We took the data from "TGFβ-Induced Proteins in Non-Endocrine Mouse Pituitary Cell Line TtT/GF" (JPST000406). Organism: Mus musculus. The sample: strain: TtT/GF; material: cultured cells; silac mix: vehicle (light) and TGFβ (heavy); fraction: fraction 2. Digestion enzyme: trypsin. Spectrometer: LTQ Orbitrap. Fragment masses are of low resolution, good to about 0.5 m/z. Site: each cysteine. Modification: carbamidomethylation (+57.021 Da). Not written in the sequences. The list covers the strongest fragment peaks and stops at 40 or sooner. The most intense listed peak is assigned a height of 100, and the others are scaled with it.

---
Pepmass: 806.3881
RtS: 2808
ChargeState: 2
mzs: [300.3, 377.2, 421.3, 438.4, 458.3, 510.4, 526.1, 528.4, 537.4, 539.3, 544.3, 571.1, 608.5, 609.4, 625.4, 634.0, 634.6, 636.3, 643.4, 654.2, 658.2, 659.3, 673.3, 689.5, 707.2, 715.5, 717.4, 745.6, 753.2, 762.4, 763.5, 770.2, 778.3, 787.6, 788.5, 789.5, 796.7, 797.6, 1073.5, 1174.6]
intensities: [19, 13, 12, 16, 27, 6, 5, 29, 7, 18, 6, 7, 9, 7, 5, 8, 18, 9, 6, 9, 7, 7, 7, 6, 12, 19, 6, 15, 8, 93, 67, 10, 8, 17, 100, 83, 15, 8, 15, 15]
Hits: unassigned